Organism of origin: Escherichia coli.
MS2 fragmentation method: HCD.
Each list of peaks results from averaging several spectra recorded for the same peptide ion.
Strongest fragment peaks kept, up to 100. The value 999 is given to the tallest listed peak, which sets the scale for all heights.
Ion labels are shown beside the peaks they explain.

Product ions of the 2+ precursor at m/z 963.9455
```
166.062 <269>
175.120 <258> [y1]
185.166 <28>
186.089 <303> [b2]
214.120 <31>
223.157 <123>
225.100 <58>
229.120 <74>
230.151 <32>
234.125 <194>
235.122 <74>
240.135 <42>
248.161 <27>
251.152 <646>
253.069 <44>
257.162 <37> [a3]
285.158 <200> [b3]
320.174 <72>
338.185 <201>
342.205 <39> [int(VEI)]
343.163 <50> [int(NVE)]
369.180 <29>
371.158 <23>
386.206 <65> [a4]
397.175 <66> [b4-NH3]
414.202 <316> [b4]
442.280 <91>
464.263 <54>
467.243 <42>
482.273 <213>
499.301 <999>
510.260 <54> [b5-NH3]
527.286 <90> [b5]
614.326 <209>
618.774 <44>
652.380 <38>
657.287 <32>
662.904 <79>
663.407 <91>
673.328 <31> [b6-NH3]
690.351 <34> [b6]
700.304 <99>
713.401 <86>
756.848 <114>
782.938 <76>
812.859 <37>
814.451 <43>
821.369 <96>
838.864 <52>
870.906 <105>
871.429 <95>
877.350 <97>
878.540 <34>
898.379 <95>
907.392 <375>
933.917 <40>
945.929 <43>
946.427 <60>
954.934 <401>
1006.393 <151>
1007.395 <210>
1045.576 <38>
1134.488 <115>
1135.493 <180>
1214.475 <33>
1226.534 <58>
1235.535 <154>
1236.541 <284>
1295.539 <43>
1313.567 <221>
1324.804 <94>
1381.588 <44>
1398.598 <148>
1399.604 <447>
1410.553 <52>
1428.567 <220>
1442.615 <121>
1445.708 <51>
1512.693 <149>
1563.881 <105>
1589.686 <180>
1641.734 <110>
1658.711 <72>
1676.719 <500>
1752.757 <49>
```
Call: ANVEIYTKETCPYCHR, 90%
Organism: Escherichia coli